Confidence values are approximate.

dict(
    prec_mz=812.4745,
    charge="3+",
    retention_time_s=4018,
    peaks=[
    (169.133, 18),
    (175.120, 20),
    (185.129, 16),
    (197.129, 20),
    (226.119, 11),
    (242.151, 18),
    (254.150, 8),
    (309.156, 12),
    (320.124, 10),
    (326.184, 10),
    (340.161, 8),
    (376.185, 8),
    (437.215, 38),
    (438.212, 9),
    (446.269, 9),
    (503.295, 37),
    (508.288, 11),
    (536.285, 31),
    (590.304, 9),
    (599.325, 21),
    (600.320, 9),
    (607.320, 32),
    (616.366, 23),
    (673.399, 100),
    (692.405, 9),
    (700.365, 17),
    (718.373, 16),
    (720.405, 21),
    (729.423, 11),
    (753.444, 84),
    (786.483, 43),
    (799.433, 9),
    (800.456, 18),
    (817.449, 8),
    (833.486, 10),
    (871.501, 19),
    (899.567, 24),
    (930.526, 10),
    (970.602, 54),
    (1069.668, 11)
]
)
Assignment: GALFDTIIVPPNQVAILGIGATVR, fairly confident
Chemical formula: C112H187N29O31; Monoisotopic mass: 2434.3948 Da; Matched intensity: 76%; Organism: Streptomyces peucetius; Measured neutral mass: 2434.402 Da
Matched peaks:
  673.40 y(7)
  753.44 y(15)^2
  970.60 y(10)
  786.48 y(8)
  437.22 PPNQ internal
  503.30 y(5)
  607.32 PPNQVA internal
  536.29 PPNQV internal
  899.57 y(9)
  616.37 y(6)
  175.12 y(1)
  197.13 VP internal
  169.13 VP-28 internal
  242.15 b(3)
  700.37 b(7)-18
  718.37 b(7)
  185.13 AL internal
  309.16 PPN internal
  1069.67 y(11)
  930.53 b(9)
  446.27 y(4)
  340.16 PNQ internal
  376.19 LFD internal

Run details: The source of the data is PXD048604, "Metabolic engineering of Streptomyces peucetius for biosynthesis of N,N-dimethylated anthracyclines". Sample species: Streptomyces peucetius subsp. caesius. The protease here was trypsin. For these measurements the instrument was Q Exactive HF and fragmentation was done by HCD.